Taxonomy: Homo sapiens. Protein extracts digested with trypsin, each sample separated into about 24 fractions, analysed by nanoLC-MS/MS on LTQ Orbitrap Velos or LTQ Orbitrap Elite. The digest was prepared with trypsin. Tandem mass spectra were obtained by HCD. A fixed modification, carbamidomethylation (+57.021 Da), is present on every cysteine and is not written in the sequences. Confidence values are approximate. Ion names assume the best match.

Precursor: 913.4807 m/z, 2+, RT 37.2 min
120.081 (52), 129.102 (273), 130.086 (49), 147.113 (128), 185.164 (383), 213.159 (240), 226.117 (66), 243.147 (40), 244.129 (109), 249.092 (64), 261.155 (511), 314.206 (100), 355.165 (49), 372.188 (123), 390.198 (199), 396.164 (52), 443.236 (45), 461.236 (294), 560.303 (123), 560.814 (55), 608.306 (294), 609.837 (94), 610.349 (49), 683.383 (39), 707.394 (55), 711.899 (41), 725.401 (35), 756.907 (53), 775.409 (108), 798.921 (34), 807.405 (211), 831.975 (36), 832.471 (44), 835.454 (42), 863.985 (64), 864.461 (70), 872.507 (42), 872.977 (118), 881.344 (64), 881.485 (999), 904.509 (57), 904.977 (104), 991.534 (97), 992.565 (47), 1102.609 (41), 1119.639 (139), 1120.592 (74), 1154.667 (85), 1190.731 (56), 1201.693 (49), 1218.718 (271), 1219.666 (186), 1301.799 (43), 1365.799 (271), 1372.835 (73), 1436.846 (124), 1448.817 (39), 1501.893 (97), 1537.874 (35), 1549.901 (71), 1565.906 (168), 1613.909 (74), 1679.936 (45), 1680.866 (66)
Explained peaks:
147.113  y1
261.155  y2
390.198  y3
807.405  y13(2+)
213.159  b2
314.206  b3
461.236  b4
608.306  b5
991.534  b8
560.303  b9(2+)
609.837  b10(2+)
129.102  y1-H2O
130.086  y1-NH3
244.129  y2-NH3
372.188  y3-H2O
775.409  y13-CH4SO(2+)
443.236  b4-H2O
1154.667  b10-CH4SO
185.164  a2
881.485  prec-CH4SO(2+)
904.977  prec-NH3(2+)
249.092  int. TM[Oxidation]
120.081  Imm-F
Peptide call: VITM[Oxidation]FVQRQVFAENK 99%
Chemical formula: C82H132N22O23S
Monoisotopic mass: 1824.9556 Da
Error: -4.8 ppm
Bonds covered: 10 of 14
Taxon: Homo sapiens
Precursor neutral mass: 1824.947 Da